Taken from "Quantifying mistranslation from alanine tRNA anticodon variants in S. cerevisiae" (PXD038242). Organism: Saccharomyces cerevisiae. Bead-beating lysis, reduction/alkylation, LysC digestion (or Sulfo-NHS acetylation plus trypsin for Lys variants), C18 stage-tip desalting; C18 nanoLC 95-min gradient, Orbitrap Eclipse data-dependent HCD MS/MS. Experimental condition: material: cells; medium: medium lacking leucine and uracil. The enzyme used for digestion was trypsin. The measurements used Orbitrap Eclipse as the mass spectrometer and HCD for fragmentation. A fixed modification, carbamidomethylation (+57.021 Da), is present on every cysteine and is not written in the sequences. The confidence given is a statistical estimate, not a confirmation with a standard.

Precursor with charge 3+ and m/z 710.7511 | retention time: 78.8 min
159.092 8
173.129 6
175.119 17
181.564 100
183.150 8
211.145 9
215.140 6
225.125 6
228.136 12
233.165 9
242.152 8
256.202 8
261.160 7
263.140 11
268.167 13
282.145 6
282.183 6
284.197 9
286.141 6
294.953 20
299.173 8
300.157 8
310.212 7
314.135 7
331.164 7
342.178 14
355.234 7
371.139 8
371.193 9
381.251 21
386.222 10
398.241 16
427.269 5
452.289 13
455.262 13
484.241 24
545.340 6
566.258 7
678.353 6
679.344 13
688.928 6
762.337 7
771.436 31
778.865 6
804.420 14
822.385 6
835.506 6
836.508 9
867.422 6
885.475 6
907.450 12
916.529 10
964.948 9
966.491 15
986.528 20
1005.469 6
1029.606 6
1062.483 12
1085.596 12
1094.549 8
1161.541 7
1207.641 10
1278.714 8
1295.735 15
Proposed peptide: LNNIPK[Acetyl]IPIVTNPESLK[Acetyl]R, highly likely, 90%
PTMs: acetylation on K6 and acetylation on K17; Calculated monoisotopic mass: 2129.2208 Da; Matched intensity: 29%; Bond coverage: 10 of 17; Species: Saccharomyces cerevisiae
Marked peaks: 175.119 is y1; 545.340 is y4; 771.436 is y6; 386.222 is y6^2+; 885.475 is y7; 986.528 is y8; 1085.596 is y9; 1295.735 is y11; 228.136 is b2; 342.178 is b3; 455.262 is b4; 835.506 is b7; 1278.714 is y11-NH3; 427.269 is a4; 310.212 is internal-PIV; 314.135 is internal-PES; 381.251 is internal-IPK[Acetyl]